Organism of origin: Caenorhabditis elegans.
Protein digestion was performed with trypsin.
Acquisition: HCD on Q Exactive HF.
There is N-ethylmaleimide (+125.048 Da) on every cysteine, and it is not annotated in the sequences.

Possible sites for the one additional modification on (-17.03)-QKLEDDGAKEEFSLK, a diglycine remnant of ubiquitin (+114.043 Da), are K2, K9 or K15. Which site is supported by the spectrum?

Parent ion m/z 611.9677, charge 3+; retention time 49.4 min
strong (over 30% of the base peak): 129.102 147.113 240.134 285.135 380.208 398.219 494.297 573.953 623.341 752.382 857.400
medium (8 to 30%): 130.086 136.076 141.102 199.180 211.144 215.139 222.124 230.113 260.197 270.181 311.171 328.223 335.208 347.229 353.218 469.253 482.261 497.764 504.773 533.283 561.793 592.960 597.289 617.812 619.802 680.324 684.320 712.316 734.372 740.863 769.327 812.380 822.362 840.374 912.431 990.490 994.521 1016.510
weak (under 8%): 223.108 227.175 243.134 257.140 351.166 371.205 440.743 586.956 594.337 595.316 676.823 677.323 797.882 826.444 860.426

Evidence: y1+ at 147.113, y5+ at 623.341 and y6+ at 752.382. Fits K9. Does not fit K15. The observation of b2+ at 240.134, b3+ at 353.218 and b5+ at 597.289 is consistent with K9 and inconsistent with K2. So it is K9: (-17.03)-QKLEDDGAK(+114.04)EEFSLK.

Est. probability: 99%
Explained peaks:
- 147.113: y1+
- 260.197: y2+
- 347.229: y3+
- 494.297: y4+
- 623.341: y5+
- 752.382: y6+
- 994.521: y7+
- 497.764: y7++
- 533.283: y8++
- 561.793: y9++
- 676.823: y11++
- 797.882: y13++
- 240.134: b2+
- 353.218: b3+
- 482.261: b4+
- 597.289: b5+
- 712.316: b6+
- 840.374: b8+
- 129.102: y1-H2O+
- 130.086: y1-NH3+
- 734.372: y6-H2O+
- 222.124: b2-H2O+
- 223.108: b2-NH3+
- 335.208: b3-H2O+
- 822.362: b8-H2O+
- 684.320: a6+
- 812.380: a8+
- 215.139: int(LE-CO)
- 243.134: int(LE)
- 371.205: int(GAK(+114.04))
- 677.323: y11++ M+1